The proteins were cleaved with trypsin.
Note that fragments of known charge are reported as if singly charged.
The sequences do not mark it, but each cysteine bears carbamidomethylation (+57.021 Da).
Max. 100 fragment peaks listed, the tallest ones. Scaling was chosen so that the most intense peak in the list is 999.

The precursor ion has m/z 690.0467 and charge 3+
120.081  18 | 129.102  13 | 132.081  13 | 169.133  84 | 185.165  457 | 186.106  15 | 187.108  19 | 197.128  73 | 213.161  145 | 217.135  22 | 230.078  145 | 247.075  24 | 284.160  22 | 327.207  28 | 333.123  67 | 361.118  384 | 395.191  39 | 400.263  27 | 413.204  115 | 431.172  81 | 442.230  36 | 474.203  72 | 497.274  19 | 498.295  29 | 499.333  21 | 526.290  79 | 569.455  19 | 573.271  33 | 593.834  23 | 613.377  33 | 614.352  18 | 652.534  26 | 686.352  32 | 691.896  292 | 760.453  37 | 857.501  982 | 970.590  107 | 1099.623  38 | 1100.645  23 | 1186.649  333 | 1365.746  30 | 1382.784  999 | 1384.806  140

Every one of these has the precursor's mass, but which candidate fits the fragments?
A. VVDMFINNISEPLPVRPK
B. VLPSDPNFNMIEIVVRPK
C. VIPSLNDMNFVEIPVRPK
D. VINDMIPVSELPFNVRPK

VINDMIPVSELPFNVRPK (D).

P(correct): 99%
Annotation:
mz,ion
120.081,F immonium
129.102,y1-H2O
169.133,internal PV-CO
185.165,a2
187.108,internal VS
197.128,internal PV
213.161,b2
230.078,internal ND
247.075,internal DM
284.160,internal PVS
327.207,b3
361.118,internal NDM
400.263,y3
413.204,internal PVSE
442.230,b4
474.203,internal INDM
499.333,y4
526.290,internal PVSEL
573.271,b5
593.834,y10++
613.377,y5
686.352,b6
691.896,y12++
760.453,y6
857.501,y7
970.590,y8
1099.623,y9
1186.649,y10
1365.746,y12-NH3
1382.784,y12